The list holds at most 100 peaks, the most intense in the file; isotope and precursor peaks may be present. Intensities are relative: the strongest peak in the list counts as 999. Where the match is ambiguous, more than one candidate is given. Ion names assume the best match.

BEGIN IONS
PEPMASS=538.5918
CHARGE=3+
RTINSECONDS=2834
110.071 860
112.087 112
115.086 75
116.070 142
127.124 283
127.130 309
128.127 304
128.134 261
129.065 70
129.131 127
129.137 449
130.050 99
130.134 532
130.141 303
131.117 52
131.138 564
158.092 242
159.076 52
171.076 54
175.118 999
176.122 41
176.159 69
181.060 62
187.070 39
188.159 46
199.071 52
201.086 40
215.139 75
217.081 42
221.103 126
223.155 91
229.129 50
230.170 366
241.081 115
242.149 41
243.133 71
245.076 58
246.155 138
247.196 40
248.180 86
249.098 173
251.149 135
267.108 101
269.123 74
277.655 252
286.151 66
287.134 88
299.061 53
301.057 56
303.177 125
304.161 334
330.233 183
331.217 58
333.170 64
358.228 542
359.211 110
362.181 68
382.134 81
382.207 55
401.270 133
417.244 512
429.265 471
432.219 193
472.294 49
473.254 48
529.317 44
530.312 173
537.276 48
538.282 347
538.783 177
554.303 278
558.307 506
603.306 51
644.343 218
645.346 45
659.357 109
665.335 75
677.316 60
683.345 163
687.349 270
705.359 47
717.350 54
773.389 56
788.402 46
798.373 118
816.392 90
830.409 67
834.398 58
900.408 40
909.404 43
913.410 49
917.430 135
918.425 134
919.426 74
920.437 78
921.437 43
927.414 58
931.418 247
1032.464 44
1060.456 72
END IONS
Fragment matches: 175.12 -> y1 +R, 304.16 -> y2 +E, 417.24 -> y3 +L, 554.30 -> y4 +H, 277.66 -> y4^2, 683.35 -> y5 +E, 798.37 -> y6 +D, 927.41 -> y7 +E, 358.23 -> b1 +[TMT6plex]-Q, 429.27 -> b2 +A, 558.31 -> b3 +E, 687.35 -> b4 +E, 816.39 -> b5 +E, 931.42 -> b6 +D, 1060.46 -> b7 +E, 158.09 -> y1-NH3, 286.15 -> y2-H2O, 287.13 -> y2-NH3, 665.34 -> y5-H2O, 333.17 -> y5-H2O^2, 909.40 -> y7-H2O, 913.41 -> b6-H2O, 330.23 -> a1, 401.27 -> a2, 530.31 -> a3, 659.36 -> a4, 1032.46 -> a7, 201.09 -> int AE, 215.14 -> int LE-CO, 217.08 -> int ED-CO, 223.16 -> int HL-CO, 243.13 -> int LE, 245.08 -> int ED, 249.10 -> int EH-H2O, 251.15 -> int HL, 267.11 -> int EH, 382.13 -> int DEH, 110.07 -> immonium H, 112.09 -> immonium R-NH3, 230.17 -> intact tag, 127.12 -> tag reporter, 127.13 -> tag reporter, 128.13 -> tag reporter, 128.13 -> tag reporter, 129.13 -> tag reporter, 129.14 -> tag reporter, 130.13 -> tag reporter, 130.14 -> tag reporter, 131.14 -> tag reporter, 176.12 -> y1 iso1
ID: [TMT6plex]-QAEEEDEHLER
Conf.: 0.99
Precursor error: +0.2 ppm | Matched intensity: 74% | Organism: Homo sapiens | Residues whose order the peaks leave open: none

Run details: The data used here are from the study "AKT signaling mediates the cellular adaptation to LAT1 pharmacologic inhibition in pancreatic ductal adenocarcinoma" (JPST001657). The sample was taken from Homo sapiens. The sample: strain: MIA PaCa-2; material: cells. The protease here was trypsin. Data acquired on Q Exactive.